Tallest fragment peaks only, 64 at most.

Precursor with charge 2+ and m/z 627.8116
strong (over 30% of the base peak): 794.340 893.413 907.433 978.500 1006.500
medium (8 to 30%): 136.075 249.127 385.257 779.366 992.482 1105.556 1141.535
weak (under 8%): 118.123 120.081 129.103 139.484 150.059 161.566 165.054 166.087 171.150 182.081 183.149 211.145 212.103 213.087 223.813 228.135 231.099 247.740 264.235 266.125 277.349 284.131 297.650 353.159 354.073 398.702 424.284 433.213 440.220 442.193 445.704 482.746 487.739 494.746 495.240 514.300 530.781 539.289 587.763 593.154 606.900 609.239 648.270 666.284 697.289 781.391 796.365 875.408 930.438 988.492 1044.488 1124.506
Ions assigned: 150.059 y1 | 183.149 a2 | 211.145 b2 | 212.103 PN internal | 213.087 TE-18 internal | 228.135 QV internal | 231.099 TE internal | 249.127 y2 | 266.125 HQ internal | 353.159 SHQ internal | 442.193 PNTE internal | 445.704 b8-17^2+ | 494.746 b9-18^2+ | 495.240 b9-17^2+ | 666.284 PNTESH internal | 779.366 b7 | 907.433 b8 | 930.438 y8 | 978.500 a9 | 988.492 b9-18 | 1006.500 b9 | 1044.488 y9 | 1105.556 b10 | 1124.506 y10-17 | 1141.535 y10
Best match: LPNTESHQVVM - 99%
Modifications: none
Monoisotopic mass: 1253.6074 Da
Share of listed intensity explained: 60%
Neutral mass: 1253.609 Da
Order not fixed by the main ion series: T4-H7

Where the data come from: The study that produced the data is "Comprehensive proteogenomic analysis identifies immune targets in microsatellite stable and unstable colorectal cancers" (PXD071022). Source species: Homo sapiens. Sample details: material: primary tumor tissue (rectum); clinical group: rectum adenocarcinoma; extract: HLA class I peptides (W6/32 immunoprecipitation). These are peptides measured without any protease digest. Run on Orbitrap Ascend.